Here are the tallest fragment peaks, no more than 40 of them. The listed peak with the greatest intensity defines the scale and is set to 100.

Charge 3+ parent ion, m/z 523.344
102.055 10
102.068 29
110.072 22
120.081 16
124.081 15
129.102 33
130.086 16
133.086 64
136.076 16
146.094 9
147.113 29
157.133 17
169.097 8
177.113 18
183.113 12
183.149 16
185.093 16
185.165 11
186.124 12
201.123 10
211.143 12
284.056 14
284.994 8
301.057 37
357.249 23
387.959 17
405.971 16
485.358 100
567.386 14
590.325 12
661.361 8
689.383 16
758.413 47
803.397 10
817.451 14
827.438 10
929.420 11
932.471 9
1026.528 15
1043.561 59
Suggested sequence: VPAPILSPLLPLPLK
Certainty: 0.60
Competing matches: another sequence or form [0.40]
Fragment assignments:
y1-H2O: 129.102
y1-NH3: 130.086
y1: 147.113
y3: 357.249
y5: 567.386

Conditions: Taxon: Danio rerio. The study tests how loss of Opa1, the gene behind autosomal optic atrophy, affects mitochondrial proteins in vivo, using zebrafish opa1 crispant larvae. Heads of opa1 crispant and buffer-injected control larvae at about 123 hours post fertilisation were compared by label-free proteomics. Experimental condition: material: larval heads. Digest: trypsin. MS used: Q Exactive. The software merged each recognised isotope cluster into one peak at charge 1.